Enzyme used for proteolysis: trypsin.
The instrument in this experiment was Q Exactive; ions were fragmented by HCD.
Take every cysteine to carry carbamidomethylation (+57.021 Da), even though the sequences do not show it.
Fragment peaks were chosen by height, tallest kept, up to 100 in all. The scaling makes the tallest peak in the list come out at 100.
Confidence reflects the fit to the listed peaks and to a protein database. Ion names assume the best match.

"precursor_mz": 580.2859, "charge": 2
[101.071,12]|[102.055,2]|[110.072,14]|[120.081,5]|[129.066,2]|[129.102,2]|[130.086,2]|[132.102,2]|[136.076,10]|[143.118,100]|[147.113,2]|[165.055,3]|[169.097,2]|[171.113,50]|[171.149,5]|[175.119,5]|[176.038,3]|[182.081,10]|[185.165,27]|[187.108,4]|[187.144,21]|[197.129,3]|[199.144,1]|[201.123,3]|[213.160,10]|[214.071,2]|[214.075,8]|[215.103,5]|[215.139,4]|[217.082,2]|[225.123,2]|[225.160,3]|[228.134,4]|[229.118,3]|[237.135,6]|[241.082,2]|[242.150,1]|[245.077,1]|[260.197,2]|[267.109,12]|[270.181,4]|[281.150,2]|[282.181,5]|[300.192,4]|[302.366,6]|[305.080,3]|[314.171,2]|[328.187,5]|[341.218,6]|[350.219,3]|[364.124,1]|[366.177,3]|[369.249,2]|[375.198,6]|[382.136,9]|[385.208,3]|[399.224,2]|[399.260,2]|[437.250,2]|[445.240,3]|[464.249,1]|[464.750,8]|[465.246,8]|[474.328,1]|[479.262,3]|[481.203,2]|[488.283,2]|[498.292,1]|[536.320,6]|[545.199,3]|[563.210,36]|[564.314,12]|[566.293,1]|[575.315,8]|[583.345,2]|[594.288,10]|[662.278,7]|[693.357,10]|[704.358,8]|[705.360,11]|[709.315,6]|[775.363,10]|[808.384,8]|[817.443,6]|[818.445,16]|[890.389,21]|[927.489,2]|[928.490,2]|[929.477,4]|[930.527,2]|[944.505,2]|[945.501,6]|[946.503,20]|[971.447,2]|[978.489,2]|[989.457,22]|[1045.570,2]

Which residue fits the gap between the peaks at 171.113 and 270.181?
With a residue mass of 99.068, valine (V) matches the gap of 99.068.

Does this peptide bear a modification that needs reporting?
No modifications to list.

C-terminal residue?
That is tyrosine (Y).

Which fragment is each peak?
* 182.081 = y1
* 563.210 = y4
* 662.278 = y5
* 775.363 = y6
* 890.389 = y7
* 989.457 = y8
* 171.113 = b2
* 270.181 = b3
* 385.208 = b4
* 498.292 = b5
* 978.489 = b9
* 545.199 = y4-H2O
* 971.447 = y8-H2O
* 143.118 = a2
* 171.149 = VV-CO internal
* 185.165 = LV-CO internal
* 187.108 = VD-CO internal
* 199.144 = VV internal
* 201.123 = DL-CO internal
* 213.160 = LV internal
* 215.103 = VD internal
* 217.082 = ED-CO internal
* 229.118 = DL internal
* 237.135 = VH internal
* 245.077 = ED internal
* 267.109 = HE internal
* 314.171 = VVD internal
* 328.187 = VDL internal
* 350.219 = LVH internal
* 364.124 = HED-H2O internal
* 366.177 = VHE internal
* 382.136 = HED internal
* 465.246 = DLVH internal
* 479.262 = LVHE internal
* 481.203 = VHED internal
* 102.055 = immonium E
* 110.072 = immonium H
* 136.076 = immonium Y

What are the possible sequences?
AVVDLVHEDY [99%]

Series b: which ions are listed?
b2, b3, b4, b5 and b9.